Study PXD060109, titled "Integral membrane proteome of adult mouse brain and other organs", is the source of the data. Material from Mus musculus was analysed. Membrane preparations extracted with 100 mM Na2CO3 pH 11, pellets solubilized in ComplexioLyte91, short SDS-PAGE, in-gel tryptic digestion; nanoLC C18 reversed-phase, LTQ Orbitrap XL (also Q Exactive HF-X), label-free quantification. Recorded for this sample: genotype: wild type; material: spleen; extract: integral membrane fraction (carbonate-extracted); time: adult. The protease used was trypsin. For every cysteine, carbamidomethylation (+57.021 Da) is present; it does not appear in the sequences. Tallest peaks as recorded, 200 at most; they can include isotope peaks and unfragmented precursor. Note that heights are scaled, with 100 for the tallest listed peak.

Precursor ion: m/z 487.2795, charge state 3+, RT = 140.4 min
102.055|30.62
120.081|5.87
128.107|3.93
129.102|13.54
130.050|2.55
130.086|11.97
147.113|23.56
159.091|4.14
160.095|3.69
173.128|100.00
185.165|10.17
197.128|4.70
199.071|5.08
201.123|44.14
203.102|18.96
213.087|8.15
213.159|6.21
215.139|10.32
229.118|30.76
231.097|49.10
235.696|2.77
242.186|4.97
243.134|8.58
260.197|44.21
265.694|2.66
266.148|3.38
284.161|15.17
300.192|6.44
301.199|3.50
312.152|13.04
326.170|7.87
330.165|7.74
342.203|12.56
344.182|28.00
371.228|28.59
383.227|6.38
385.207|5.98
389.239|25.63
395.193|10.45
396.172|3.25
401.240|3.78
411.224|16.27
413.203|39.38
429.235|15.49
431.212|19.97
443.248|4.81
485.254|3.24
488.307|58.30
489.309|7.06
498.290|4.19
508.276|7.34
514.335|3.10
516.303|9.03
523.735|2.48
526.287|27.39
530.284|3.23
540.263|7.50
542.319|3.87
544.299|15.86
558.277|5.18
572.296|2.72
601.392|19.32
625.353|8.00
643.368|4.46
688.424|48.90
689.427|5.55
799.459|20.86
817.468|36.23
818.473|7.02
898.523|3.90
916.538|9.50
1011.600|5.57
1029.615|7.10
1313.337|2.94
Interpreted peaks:
  147.11 y1 +K
  260.20 y2 +I
  389.24 y3 +E
  601.39 y5 +IV
  688.42 y6 +S
  817.47 y7 +E
  916.54 y8 +V
  1029.62 y9 +L
  201.12 b2 +SL
  431.21 b4 +TE
  544.30 b5 +L
  643.37 b6 +V
  129.10 y1-18
  130.09 y1-17
  242.19 y2-18
  371.23 y3-18
  799.46 y7-18
  898.52 y8-18
  1011.60 y9-18
  284.16 b3-18
  413.20 b4-18
  526.29 b5-18
  625.35 b6-18
  173.13 a2
  516.30 a5
  185.17 int. LV-28
  197.13 int. LT-18
  203.10 int. TE-28
  213.09 int. TE-18
  213.16 int. LV
  215.14 int. LT
  229.12 int. VE
  231.10 int. TE
  243.13 int. EL
  300.19 int. SIV
  312.15 int. ESI-18
  326.17 int. LTE-18
  330.17 int. ESI
  342.20 int. ELV
  344.18 int. LTE
  429.24 int. LVES
  443.25 int. TELV
  102.06 immonium E
  689.43 y6 isotope
  818.47 y7 isotope
First choice: SLTELVESIVEIK (prob. 99%)
Chemical formula: C65H114N14O23
Bonds covered: 9 of 12
From protein: Multimerin-1 (Mmrn1, B2RPV6)
Location: 944-956
Organism: Mus musculus
Stretches of unproven order: S1-L2, T3-E4, I9-V10